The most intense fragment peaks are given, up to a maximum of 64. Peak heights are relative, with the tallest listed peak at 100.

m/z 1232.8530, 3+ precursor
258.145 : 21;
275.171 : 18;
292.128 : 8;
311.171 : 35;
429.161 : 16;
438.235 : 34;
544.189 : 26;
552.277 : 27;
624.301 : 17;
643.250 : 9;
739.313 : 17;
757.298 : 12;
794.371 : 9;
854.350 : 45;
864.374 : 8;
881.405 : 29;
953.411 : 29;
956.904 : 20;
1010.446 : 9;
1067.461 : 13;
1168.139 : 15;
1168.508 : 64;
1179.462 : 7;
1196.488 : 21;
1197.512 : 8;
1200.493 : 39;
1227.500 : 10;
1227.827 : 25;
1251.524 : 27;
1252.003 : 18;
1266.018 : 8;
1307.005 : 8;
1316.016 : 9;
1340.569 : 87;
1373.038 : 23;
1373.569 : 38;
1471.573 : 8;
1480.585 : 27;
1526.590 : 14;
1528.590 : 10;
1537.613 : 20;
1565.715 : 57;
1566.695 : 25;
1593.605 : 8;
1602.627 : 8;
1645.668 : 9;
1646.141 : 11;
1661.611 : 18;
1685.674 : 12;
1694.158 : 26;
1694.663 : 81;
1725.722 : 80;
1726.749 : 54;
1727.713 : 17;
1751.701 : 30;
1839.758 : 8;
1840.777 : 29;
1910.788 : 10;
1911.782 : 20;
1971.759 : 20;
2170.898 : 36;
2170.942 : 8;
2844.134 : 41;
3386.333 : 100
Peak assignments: 275.171 [y2 +QK]; 438.235 [y3 +Y]; 552.277 [y4 +N]; 794.371 [y7 +GNA]; 881.405 [y8 +S]; 1010.446 [y9 +E]; 1168.508 [y11 +GT]; 1340.569 [y13 +GD]; 1565.715 [y15 +PK]; 1725.722 [y16 +C[+57.0215]]; 1840.777 [y17 +D]; 1911.782 [y18 +A]; 2170.898 [y20 +C[+57.0215]V]; 1200.493 [y22++ +ND]; 3386.333 [y31]; 311.171 [b3 +VPN]; 624.301 [b6 +PSE]; 739.313 [b7 +D]; 854.350 [b8 +D]; 953.411 [b9 +V]; 1067.461 [b10 +N]; 1196.488 [b11 +E]; 1526.590 [b14 +TND]; 1971.759 [b18]; 1480.585 [b28++]; 1537.613 [b29++ +N]; 258.145 [y2-NH3]; 864.374 [y8-NH3]; 1307.005 [y24-NH3++]; 1179.462 [b11-NH3]; 1839.758 [b17-NH3]; 1471.573 [b28-H2O++]; 1528.590 [b29-H2O++]; 292.128 [int YQ]; 429.161 [int PSED]; 544.189 [int PSEDD]; 643.250 [int PSEDDV]
Proposed peptides:
* VPNPSEDDVNETNDC[+57.0215]VADC[+57.0215]PKGDGTESGNANYQK (confidence 98%)
Modifications: carbamidomethylation on C15 and carbamidomethylation on C19
Molecular formula: C147H226N44O64S2
Calculated monoisotopic mass: 3695.5224 Da
Precursor error: +4.0 ppm
Explained intensity: 64%
Cleavages seen: 23 of 33
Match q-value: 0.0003
Protein: Uncharacterized protein (SMACR_04854, A0A8S9A155)
Location: 57-90
Species: Sordaria macrospora

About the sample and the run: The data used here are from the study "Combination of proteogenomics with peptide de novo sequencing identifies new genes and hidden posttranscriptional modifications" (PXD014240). The sample derives from Sordaria macrospora. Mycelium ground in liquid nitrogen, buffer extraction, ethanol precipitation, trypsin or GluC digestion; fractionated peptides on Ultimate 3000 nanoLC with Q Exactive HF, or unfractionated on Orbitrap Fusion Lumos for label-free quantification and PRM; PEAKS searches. Sample conditions: strain: R19027 (wild type); genotype: wild type; genome: PRJNA391581; material: mycelium; time: 7 days; medium: BMM liquid medium; method: trypsin digestion, pH 8. The digestion used trypsin.